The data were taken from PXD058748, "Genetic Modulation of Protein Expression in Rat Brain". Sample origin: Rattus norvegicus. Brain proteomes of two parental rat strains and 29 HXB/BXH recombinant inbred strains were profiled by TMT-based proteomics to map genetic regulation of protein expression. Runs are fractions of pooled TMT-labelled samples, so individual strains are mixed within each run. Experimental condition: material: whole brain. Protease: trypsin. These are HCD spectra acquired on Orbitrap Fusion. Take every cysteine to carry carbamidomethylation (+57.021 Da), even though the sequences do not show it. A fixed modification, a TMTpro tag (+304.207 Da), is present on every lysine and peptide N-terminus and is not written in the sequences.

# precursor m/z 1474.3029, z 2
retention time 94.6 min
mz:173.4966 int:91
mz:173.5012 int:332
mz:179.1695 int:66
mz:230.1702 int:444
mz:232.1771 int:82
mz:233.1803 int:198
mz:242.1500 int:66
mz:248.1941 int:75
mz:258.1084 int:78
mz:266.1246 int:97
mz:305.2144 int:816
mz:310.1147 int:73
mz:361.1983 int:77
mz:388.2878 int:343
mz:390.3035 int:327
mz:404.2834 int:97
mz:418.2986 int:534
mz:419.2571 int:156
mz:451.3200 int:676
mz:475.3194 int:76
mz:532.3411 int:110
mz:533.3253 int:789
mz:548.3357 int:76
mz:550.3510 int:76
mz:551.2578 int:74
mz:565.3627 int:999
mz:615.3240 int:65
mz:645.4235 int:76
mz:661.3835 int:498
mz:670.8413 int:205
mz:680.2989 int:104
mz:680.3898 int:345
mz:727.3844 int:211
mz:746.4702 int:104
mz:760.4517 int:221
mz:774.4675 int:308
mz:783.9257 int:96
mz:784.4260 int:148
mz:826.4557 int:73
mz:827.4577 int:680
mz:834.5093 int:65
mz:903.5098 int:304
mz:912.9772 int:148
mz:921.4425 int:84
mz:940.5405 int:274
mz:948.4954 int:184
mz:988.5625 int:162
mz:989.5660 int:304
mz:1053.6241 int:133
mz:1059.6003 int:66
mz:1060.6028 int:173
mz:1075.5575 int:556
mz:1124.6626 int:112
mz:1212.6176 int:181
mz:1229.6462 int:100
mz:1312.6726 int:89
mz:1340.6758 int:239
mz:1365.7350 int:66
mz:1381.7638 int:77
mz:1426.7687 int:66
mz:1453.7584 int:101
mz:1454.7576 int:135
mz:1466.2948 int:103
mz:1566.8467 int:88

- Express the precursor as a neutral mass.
  2946.591 Da, which is the difference m/z − 1.00728 multiplied by 2.

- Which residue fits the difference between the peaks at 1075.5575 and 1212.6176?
  The gap comes to 137.0601. The residue that fits is histidine (H), residue mass 137.0589.

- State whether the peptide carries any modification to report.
  No, there is none to report.

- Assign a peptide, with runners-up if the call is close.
  IDQLEGDHQLIQEALIFDNK - 99%

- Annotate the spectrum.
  {"565.3627": "y2", "305.2144": "tag ion", "533.3253": "b2", "827.4577": "y4", "451.3200": "y1", "1075.5575": "b7", "418.2986": "b1", "661.3835": "b3", "680.3898": "y3", "390.3035": "a1", "774.4675": "b4", "903.5098": "b5", "940.5405": "y5", "1340.6758": "b9", "727.3844": "b10²⁺", "1212.6176": "b8", "784.4260": "b11²⁺ iso1", "1454.7576": "b10 iso1", "1053.6241": "y6", "1124.6626": "y7", "746.4702": "a4", "1453.7584": "b10", "266.1246": "internal-HQ", "783.9257": "b11²⁺", "1312.6726": "a9", "1566.8467": "b11", "258.1084": "internal-QE", "1381.7638": "y9", "548.3357": "y2-NH3", "310.1147": "internal-GDH", "242.1500": "internal-QL"}

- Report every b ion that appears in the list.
  b1, b2, b3, b4, b5, b7, b8, b9, b10 and b11.